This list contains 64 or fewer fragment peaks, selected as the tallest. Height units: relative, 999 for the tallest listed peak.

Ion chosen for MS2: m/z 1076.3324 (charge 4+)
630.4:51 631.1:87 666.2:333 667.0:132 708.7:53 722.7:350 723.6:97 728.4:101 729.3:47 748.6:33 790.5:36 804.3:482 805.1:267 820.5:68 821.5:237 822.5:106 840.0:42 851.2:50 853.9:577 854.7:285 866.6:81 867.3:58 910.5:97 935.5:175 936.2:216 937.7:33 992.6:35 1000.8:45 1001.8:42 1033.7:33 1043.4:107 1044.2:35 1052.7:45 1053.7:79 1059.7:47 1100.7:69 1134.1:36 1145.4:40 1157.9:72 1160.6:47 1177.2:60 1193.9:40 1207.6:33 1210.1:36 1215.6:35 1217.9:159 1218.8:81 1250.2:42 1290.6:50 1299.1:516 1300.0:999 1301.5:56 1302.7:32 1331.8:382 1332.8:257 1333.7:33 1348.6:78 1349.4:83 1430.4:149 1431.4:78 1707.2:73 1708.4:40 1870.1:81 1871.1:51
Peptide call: (+229.16)-K(+229.16)GSITSVQAIYVPADDLTDPAPATTFAHLDATTVLSR via the M+1 peak
Confidence: 60%
Next best: (+229.16)-K(+229.16)GSITSVQ(+0.98)AIYVPADDLTDPAPATTFAHLDATTVLSR, probability 5%; other, probability 35%
Either deamidation, or the instrument picked a heavier isotope.
Annotation (first sequence): y16++ = 851.2, y18++ = 935.5, y19++ = 992.6, y20++ = 1043.4, y24++ = 1250.2, y25++ = 1299.1, y25+++ = 866.6, b8++ = 630.4, b10++ = 722.7, b12++ = 853.9, b14++ = 937.7, b16++ = 1052.7, b21++ = 1301.5, b9++ or y12++ = 666.2, b11++ or y23-H2O+++ = 804.3

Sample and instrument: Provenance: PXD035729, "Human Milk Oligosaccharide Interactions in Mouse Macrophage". Sample: Mus musculus. Recorded for this sample: strain: RAW 264.7; material: macrophage cells; extract: streptavidin enrichment of probe-crosslinked proteins. Digestion protease: trypsin. Precursors were fragmented using CID. The fragment scans are low resolution (about ±0.5 m/z).